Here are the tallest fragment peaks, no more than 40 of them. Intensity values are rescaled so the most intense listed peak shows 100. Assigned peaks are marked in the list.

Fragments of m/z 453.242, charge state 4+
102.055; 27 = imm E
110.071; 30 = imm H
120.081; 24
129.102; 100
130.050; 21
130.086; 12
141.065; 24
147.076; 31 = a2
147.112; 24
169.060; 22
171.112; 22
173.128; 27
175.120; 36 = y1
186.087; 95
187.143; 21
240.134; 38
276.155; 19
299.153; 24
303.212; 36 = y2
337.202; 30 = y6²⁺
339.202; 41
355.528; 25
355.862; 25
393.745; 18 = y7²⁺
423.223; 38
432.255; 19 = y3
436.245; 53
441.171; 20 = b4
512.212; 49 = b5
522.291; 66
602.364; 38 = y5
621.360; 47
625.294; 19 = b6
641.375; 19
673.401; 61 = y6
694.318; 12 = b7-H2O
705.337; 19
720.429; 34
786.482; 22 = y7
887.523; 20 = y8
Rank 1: SSEHAISNPTLAGIEKR (0.99)
Modified residues: none
Monoisotopic mass: 1808.9381 Da
Share of listed intensity explained: 36%
Bonds covered: 10 of 16
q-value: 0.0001
Protein: Cytochrome c oxidase polypeptide V (AFUA_5G10560, Q4WV26)
Location: 53-69
Neutral mass: 1808.939 Da

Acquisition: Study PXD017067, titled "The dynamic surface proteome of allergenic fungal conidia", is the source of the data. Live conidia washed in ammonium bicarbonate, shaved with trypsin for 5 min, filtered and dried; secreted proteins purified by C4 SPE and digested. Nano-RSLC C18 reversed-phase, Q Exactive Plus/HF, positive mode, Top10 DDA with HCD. The proteins had been digested by trypsin.